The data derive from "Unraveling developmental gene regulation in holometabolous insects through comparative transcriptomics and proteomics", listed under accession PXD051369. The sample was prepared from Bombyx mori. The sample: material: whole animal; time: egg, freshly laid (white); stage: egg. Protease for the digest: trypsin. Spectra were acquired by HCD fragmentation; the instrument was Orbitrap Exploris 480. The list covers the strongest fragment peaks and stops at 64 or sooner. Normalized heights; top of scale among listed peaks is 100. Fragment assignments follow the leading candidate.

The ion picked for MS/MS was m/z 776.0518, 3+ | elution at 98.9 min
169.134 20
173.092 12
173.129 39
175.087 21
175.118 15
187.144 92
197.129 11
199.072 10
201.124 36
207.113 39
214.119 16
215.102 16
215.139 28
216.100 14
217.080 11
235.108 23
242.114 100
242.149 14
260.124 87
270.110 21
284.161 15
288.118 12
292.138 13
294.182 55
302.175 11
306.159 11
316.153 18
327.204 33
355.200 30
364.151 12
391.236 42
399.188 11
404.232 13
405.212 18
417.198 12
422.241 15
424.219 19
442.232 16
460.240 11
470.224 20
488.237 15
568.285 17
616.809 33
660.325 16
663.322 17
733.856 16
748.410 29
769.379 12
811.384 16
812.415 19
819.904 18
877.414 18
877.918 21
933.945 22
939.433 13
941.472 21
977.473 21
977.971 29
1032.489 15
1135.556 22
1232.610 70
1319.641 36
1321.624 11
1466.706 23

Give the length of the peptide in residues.
Peptide length = 20 residues.

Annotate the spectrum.
294.182  y2 +FK
422.241  y3 +Q
941.472  y7
1135.556  y8 +H(+57.02)
568.285  y8++
1232.610  y9 +P
616.809  y9++
1319.641  y10 +S
660.325  y10++
1466.706  y11 +F
733.856  y11++
769.379  y12++ +A
819.904  y13++ +T
877.414  y14++ +D
977.473  y16++ +SL
260.124  b3 +SAT
460.240  b5 +IS
404.232  y3-H2O
405.212  y3-NH3
811.384  y13-NH3++
242.114  b3-H2O
355.200  b4-H2O
442.232  b5-H2O
173.092  internal-AT
173.129  internal-IS-CO
187.144  internal-TI-CO
197.129  internal-TI-H2O
199.072  internal-DT-H2O
201.124  internal-IS
207.113  internal-FS-CO
215.139  internal-TI
217.080  internal-DT
235.108  internal-FS
242.149  internal-LQ
270.110  internal-DTA-H2O
288.118  internal-DTA
292.138  internal-PH(+57.02)
316.153  internal-SLD
417.198  internal-SLDT
877.918  y14++ isotope
977.971  y16++ isotope

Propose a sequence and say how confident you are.
SATISLDTAFSPH(+57.02)ENYLQFK (90%)